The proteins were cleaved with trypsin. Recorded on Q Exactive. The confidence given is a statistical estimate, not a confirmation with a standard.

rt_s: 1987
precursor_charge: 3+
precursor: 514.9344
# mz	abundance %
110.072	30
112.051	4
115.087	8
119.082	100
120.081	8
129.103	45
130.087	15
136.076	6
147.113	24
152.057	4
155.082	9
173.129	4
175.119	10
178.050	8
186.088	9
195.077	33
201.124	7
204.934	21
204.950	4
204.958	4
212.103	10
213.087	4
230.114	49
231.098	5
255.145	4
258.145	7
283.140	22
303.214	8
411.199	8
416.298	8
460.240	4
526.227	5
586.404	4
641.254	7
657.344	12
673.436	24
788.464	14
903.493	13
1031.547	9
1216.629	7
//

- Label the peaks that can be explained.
  147.113: y1 +K
303.214: y2 +R
416.298: y3 +I
586.404: y5 +GL
673.436: y6 +S
788.464: y7 +D
903.493: y8 +D
1031.547: y9 +Q
1216.629: y11 +GQ
657.344: y12²⁺ +P
230.114: b2 +TQ
129.103: y1-H2O
130.087: y1-NH3
212.103: b2-H2O
213.087: b2-NH3
258.145: int(SGL)
283.140: int(QPG)
411.199: int(QPGQ)
526.227: int(PGQQD)
641.254: int(PGQQDD)

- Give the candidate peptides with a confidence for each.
  TQPGQQDDSGLIRK 99%

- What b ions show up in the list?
  b2.